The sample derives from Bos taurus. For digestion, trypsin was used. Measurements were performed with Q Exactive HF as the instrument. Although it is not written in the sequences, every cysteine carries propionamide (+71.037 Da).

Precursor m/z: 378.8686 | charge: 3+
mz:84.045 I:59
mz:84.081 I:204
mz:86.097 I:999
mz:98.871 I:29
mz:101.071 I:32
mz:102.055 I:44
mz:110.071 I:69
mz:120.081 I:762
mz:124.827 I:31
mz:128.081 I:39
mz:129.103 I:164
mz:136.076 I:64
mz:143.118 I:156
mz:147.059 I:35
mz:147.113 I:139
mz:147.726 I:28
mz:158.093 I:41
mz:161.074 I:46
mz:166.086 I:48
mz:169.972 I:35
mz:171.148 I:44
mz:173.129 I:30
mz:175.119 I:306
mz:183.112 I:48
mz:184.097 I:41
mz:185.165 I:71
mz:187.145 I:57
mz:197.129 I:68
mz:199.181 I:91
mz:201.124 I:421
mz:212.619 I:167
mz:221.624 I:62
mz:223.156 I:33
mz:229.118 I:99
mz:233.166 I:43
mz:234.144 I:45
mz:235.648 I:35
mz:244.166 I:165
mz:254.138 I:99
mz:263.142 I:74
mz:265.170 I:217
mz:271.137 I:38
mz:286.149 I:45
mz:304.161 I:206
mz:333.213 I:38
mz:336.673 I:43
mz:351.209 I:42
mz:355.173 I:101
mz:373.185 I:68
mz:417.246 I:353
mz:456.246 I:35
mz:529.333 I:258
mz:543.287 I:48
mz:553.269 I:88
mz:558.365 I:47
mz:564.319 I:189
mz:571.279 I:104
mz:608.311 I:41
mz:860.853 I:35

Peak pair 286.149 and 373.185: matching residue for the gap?
Gap 87.036: serine (S), residue mass 87.032.

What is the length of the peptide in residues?
9 residues.

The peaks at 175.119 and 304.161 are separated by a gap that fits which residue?
That is a gap of 129.042, so it matches glutamate (E) (residue mass 129.043).

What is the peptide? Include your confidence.
ERSPTFLER (99%)

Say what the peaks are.
84.045 immonium E-H2O, 86.097 immonium L/I, 102.055 a1, 120.081 immonium F, 158.093 y1-NH3, 175.119 y1, 286.149 b2, 304.161 y2, 355.173 b3-H2O, 373.185 b3, 417.246 y3, 543.287 a5, 553.269 b5-H2O, 564.319 y4, 571.279 b5

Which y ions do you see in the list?
y1, y2, y3 and y4.

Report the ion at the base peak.
The annotation at m/z 86.097 is immonium L/I, which stands for the immonium ion of leucine or isoleucine.

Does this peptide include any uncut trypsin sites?
Number missed: 1, directly after R2.